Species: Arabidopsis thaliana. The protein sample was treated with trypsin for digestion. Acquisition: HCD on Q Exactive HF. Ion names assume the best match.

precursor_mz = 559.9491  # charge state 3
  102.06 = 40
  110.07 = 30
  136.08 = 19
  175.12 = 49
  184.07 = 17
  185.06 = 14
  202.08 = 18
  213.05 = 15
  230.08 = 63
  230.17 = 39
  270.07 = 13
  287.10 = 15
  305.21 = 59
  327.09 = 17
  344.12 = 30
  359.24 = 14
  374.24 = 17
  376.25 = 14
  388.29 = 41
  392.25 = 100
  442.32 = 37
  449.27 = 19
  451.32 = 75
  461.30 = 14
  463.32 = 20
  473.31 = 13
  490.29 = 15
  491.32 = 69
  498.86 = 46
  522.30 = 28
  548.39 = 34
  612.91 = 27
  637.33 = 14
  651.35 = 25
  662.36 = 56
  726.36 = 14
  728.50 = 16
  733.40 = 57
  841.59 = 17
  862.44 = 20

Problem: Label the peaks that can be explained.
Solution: y1 +R 175.12 | y3 +AI 359.24 | y4 +Y 522.30 | y6 +GM[Oxidation] 726.36 | b1 +[TMTpro]-S 392.25 | b2 +V 491.32 | b3 +C[Carbamidomethyl] 651.35 | y6-64 662.36 | y7-64 733.40 | y8-64 862.44 | b2-18 473.31 | a2 463.32 | Imm-E 102.06 | Imm-Y 136.08 | intact tag 305.21

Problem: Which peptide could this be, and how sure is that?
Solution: [TMTpro]-SVC[Carbamidomethyl]TEAGM[Oxidation]YAIR 0.99

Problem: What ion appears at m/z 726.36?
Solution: The annotation at m/z 726.36 is y6, which stands for the last 6 residues (GMYAIR), charge 1+.